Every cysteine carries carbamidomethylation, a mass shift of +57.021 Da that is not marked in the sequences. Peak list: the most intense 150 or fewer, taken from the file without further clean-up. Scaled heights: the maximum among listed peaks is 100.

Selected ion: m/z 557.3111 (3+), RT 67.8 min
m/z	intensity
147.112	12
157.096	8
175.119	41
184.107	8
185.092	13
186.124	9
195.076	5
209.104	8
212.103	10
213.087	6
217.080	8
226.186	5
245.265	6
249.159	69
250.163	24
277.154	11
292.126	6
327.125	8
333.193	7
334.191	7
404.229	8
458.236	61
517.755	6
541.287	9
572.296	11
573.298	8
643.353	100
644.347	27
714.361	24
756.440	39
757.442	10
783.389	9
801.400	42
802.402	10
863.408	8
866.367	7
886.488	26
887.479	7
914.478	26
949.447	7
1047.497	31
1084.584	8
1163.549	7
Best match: RLCAAAASILGKPADR, 99%
Intensity explained: 56% | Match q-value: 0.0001 | Measured neutral mass: 1668.911 Da | Order not fixed by the main ion series: R1-A5, P13-D15
Explained peaks: {"175.119": "y1", "186.124": "int GK", "458.236": "y4", "572.296": "b5", "573.298": "b5 isotope", "643.353": "y6", "714.361": "b7", "756.440": "y7", "757.442": "y7 isotope", "783.389": "b8-H2O", "801.400": "b8", "802.402": "b8 isotope", "886.488": "a9", "914.478": "b9", "1084.584": "b11"}

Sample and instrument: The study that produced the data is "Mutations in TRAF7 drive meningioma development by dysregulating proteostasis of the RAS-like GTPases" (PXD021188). Material from Homo sapiens was analysed. Experimental condition: material: primary meningeal cells; extract: tryptic digest, total proteome. Digestion of the proteins employed trypsin. The instrument in this experiment was Q Exactive HF.